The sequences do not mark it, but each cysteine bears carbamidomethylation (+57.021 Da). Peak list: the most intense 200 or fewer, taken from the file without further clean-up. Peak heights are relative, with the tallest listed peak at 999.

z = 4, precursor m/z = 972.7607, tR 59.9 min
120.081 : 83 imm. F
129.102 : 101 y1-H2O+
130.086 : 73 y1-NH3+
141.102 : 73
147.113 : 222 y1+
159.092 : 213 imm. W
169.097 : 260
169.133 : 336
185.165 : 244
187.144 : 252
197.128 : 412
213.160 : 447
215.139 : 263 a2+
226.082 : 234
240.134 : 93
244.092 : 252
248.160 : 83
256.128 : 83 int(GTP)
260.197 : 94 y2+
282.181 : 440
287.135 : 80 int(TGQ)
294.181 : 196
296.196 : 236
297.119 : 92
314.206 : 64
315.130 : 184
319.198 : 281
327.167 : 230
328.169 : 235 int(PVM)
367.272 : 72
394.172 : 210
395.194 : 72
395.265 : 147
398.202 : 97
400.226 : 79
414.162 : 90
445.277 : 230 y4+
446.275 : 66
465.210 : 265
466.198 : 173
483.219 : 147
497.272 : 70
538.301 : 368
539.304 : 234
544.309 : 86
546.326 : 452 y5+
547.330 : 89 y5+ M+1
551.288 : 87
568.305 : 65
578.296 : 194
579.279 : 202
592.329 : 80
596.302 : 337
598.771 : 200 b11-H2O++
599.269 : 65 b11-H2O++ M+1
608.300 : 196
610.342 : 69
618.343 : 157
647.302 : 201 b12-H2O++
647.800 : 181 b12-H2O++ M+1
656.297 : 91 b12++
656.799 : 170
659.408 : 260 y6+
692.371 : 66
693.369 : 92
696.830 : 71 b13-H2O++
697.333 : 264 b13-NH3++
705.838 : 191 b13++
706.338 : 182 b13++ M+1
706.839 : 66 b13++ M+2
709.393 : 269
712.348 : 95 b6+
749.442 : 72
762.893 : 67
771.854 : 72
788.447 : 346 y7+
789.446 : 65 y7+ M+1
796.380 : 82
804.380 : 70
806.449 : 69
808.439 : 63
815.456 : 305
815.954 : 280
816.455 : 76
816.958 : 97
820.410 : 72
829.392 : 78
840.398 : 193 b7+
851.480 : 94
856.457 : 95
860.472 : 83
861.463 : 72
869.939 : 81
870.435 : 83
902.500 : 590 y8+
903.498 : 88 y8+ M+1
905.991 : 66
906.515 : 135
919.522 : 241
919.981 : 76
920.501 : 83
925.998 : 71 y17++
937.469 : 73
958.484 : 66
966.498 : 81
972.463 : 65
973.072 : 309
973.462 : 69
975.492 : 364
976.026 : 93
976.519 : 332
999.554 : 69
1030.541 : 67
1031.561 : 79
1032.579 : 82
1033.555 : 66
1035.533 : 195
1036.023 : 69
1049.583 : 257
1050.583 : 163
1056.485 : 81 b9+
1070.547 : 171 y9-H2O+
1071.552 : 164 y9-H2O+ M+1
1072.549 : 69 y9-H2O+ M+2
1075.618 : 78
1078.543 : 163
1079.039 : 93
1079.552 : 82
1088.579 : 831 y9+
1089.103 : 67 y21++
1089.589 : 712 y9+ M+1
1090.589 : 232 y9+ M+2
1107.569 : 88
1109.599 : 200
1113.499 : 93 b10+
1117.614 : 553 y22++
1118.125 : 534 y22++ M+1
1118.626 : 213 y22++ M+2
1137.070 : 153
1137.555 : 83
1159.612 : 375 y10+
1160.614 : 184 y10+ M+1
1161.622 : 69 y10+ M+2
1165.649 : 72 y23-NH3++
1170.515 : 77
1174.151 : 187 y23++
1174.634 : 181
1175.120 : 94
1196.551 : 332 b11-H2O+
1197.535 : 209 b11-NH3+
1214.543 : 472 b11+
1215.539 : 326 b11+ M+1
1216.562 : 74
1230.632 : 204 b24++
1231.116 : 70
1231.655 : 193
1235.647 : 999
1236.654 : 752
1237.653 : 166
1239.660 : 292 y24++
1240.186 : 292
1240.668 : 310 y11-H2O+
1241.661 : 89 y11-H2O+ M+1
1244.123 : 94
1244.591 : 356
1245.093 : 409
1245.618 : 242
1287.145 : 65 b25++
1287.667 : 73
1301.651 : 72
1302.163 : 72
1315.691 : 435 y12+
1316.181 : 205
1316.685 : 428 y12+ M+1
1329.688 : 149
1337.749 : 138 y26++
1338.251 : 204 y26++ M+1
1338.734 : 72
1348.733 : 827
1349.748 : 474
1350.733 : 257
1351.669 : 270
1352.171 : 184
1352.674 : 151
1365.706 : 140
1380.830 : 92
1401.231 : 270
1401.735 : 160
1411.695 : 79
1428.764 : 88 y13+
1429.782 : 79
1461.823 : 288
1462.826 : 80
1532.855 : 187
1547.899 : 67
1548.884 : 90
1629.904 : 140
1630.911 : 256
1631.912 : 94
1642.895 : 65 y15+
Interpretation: ELANHFQSEGTPVMIGGGVLAHTILGVAWNEITGQIK, 0.99
PTMs: none
Chemical formula: C174H275N47O52S
Calculated mass: 3887.0040 Da
Species: Homo sapiens
Observed mass: 3887.014 Da
Order not fixed by the main ion series: E1-F6, S8-E9, G17-L20, A21-H22, T23-I24, G26-V27, G34-Q35

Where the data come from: The sample originates from Homo sapiens. The protease used was trypsin. The experiment used HCD for fragmentation.